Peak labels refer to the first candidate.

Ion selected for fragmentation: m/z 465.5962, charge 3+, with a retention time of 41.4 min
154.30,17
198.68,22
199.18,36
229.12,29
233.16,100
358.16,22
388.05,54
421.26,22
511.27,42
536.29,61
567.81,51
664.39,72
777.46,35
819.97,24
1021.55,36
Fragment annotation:
421.26 y(3) +VFR
536.29 y(4) +D
664.39 y(5) +K
777.46 y(6) +I
1021.55 y(8) +DE
511.27 y(8)²⁺
567.81 y(9)²⁺ +L
233.16 a(2)
229.12 internal-LD
358.16 internal-LDE
Interpretation: FLLDEIKDVFR
Assignment confidence: very high
Modifications: none; Calculated monoisotopic mass: 1393.7606 Da; Mass error: +4.5 ppm; Bonds covered: 6 of 10; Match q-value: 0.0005; Measured neutral mass: 1393.767 Da; Order not shown by the fragments: F1-L2, D4-E5, V9-R11

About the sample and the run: The sample: organism: Plasmodium falciparum; strain: NF54; extract: streptavidin pull-down of biotinylated proteins; method: nanoLC-MS/MS Orbitrap Exploris 480 DDA positive mode. The peptides come from proteins digested with trypsin. Peptides were fragmented with HCD.